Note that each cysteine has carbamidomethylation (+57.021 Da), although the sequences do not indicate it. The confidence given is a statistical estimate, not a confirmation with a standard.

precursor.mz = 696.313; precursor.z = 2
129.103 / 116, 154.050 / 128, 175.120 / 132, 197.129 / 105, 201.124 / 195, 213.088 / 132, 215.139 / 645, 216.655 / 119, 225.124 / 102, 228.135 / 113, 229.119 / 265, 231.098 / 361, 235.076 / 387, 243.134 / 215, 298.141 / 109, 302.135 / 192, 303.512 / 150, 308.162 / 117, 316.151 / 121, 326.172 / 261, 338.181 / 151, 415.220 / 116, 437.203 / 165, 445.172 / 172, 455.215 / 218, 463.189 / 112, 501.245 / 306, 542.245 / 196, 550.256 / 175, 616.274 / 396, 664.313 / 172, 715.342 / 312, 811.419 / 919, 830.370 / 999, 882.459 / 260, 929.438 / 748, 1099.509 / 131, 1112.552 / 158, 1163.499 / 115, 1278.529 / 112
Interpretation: LDSM[Oxidation]VDVDYYR
Reliability: 99%
Modified residues: oxidation on M4
Molecular formula: C60H90N14O22S
Intensity explained: 50%
Cleavages seen: 10 of 10
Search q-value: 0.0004
Measured neutral mass: 1390.611 Da
Residues whose order the peaks leave open: none
Peak labels: 175.120 (y1) | 338.181 (y2) | 501.245 (y3) | 616.274 (y4) | 715.342 (y5) | 830.370 (y6) | 929.438 (y7) | 1163.499 (y9) | 1278.529 (y10) | 229.119 (b2) | 316.151 (b3) | 463.189 (b4) | 1099.509 (y9-CH4SO) | 298.141 (b3-H2O) | 445.172 (b4-H2O) | 201.124 (a2) | 664.313 (prec-CH4SO²⁺) | 235.076 (int SM[Oxidation])

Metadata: Species: Cohnella sp. Sample details: strain: 56 VKM B-36720; genome: JAZDQE000000000; material: culture supernatant (secretome); extract: in-gel tryptic digest. Protein cleavage by trypsin. Fragmentation: HCD; instrument: Q Exactive HF.